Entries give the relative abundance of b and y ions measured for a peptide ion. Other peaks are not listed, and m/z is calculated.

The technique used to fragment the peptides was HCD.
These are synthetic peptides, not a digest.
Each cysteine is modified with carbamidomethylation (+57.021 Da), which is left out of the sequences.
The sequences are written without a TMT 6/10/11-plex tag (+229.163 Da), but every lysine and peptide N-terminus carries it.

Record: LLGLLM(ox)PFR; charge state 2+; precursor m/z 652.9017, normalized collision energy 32
175.119 55 y1
343.254 100 b1
419.240 29 y3
456.338 50 b2
513.360 23 b3
566.276 4 y4
626.444 54 b4
679.360 8 y5
739.528 76 b5
792.444 5 y6
849.465 35 y7
886.563 65 b6
962.549 52 y8
1130.684 12 b8

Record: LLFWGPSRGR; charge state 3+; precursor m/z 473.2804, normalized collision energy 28
175.119 16 y1
232.140 7 y2
286.667 34 y5(2+)
315.178 37 y6(2+)
343.254 19 b1
388.242 4 y3
408.217 15 y7(2+)
456.338 53 b2
475.274 6 y4
481.751 14 y8(2+)
538.293 36 y9(2+)
572.326 14 y5
593.850 7 b8(2+)
603.407 100 b3
622.361 9 b9(2+)
629.348 18 y6
789.486 16 b4
846.508 20 b5

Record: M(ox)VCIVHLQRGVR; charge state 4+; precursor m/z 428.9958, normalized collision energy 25
175.119 6 y1
289.175 12 y7(3+)
308.188 3 y5(2+)
322.198 9 y8(3+)
331.209 2 y3
359.893 1 y9(3+)
364.730 17 y6(2+)
377.206 13 b1
433.259 100 y7(2+)
476.274 26 b2
482.794 97 y8(2+)
539.336 53 y9(2+)
549.804 2 b7(2+)
613.833 7 b8(2+)
619.351 18 y10(2+)
636.305 21 b3
668.885 2 y11(2+)
749.389 14 b4
848.457 4 b5

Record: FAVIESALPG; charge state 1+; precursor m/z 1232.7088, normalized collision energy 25
377.239 2 b1
448.276 3 b2
547.344 10 b3
660.428 10 b4
789.471 13 b5
876.503 11 b6
947.540 39 b7
1060.624 100 b8
1157.677 1 b9